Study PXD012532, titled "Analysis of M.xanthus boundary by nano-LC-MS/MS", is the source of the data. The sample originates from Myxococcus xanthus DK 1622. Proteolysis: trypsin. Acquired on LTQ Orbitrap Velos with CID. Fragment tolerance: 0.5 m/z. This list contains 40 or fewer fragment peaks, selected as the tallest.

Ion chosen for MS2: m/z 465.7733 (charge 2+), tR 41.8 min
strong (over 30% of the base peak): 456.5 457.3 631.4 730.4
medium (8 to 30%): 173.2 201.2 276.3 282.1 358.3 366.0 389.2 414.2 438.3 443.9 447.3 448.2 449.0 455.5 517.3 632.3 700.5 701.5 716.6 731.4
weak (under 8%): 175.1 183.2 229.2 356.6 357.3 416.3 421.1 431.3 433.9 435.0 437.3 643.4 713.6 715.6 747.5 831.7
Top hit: VTVNGAITR (almost certain)
Chemical formula: C39H71N13O13 | Theoretical neutral mass: 929.5294 Da | Species: Myxococcus xanthus | Neutral mass: 929.532 Da | Residues whose order the peaks leave open: G5-A6
Assigned peaks:
precursor-H2O++	456.5
y7	730.4
y6	631.4
b2	201.2
y5	517.3
b3-H2O	282.1
y7 isotope	731.4
y7++	366.0
y3	389.2
b4	414.2
y2	276.3
a2	173.2
y6 isotope	632.3
y8++	416.3
y1	175.1
b2-H2O	183.2